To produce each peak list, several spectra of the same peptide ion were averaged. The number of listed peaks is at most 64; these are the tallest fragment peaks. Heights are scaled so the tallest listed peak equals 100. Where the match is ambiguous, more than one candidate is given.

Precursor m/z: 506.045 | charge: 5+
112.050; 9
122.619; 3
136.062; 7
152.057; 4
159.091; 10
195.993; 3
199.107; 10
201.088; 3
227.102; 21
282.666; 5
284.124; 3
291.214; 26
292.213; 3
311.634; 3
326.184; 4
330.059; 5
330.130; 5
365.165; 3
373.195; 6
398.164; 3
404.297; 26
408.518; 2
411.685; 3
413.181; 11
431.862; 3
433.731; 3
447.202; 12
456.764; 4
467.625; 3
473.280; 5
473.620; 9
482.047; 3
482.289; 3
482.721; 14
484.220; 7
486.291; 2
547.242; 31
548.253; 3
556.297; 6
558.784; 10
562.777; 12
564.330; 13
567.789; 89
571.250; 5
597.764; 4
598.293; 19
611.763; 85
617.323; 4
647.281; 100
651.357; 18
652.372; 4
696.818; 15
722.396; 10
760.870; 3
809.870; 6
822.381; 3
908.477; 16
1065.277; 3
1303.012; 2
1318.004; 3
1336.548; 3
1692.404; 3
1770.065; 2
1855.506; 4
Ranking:
  (itraq4)-DRAS(ph)PAAAEEAVPEWASC(cam)LK(itraq4): 0.99
Modified residues: an iTRAQ 4-plex tag on the N-terminus, phosphorylation on S4, carbamidomethylation on C18 and an iTRAQ 4-plex tag on K20; Chemical formula: C100[13C]6H169N28[15N]2O37PS; Calculated mass: 2525.1865 Da; Explained intensity: 84%; From protein: Synaptopodin (Synpo, Q8CC35); Species: Mus musculus; Residues the ladder does not order: D1-A6, P13-E14
Peak labels: 159.091 imm. W, 199.107 internal PE-CO, 201.088 internal AE, 227.102 internal PE, 282.666 y3 2+, 291.214 y1, 292.213 y1 M+1, 326.184 y4 2+, 330.130 internal AEE, 404.297 y2, 411.685 b6 2+, 413.181 internal PEW, 433.731 b8-H3PO4 2+, 447.202 b7 2+, 482.721 b8 2+, 484.220 internal PEWA, 547.242 b9 2+, 556.297 b4-H3PO4, 558.784 y8-H2O 2+, 562.777 b10-H3PO4 2+, 564.330 y3, 567.789 y8 2+, 571.250 internal PEWAS, 598.293 b11-H3PO4 2+, 611.763 b10 2+, 617.323 y9 2+, 647.281 b11 2+, 651.357 y4, 696.818 b12 2+, 722.396 y5, 760.870 b14-H3PO4 2+, 809.870 b14 2+, 908.477 y6

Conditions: The origin of the sample is Mus musculus. Peptides were fragmented with HCD.